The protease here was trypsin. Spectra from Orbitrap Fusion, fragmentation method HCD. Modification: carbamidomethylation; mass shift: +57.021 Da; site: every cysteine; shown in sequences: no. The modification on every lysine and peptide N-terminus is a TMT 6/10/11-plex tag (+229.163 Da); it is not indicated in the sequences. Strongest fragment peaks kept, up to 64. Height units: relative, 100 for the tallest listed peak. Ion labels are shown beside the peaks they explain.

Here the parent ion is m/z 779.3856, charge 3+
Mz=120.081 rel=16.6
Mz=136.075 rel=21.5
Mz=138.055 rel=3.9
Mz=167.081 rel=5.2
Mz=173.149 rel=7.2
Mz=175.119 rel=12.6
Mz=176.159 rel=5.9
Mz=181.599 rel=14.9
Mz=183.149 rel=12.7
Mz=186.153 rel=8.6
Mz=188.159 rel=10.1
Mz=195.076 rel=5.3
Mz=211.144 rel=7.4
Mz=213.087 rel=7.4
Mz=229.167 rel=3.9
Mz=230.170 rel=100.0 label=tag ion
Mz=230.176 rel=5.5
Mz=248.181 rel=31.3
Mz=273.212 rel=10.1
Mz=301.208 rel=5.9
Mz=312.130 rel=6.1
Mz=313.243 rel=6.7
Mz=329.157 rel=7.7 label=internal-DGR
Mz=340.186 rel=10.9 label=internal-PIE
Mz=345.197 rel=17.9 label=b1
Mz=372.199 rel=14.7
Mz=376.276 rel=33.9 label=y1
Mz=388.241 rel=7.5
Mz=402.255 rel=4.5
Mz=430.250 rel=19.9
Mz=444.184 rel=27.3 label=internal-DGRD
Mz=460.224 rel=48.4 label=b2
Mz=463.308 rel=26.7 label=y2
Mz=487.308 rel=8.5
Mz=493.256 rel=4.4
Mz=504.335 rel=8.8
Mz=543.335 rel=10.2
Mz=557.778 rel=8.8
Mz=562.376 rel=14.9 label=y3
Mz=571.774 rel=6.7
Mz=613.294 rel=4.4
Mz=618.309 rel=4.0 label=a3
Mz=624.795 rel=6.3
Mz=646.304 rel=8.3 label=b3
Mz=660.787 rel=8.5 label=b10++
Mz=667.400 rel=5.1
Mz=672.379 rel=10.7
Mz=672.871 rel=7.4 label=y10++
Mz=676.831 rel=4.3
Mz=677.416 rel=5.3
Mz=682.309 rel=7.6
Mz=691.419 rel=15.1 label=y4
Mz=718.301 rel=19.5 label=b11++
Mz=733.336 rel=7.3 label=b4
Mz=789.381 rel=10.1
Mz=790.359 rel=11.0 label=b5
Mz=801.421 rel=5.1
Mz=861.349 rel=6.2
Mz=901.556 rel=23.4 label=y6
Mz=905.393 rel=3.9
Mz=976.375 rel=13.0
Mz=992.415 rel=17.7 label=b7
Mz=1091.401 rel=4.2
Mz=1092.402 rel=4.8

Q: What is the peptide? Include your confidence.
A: DDWSGSDGRDDPIEVSK
Certainty: very high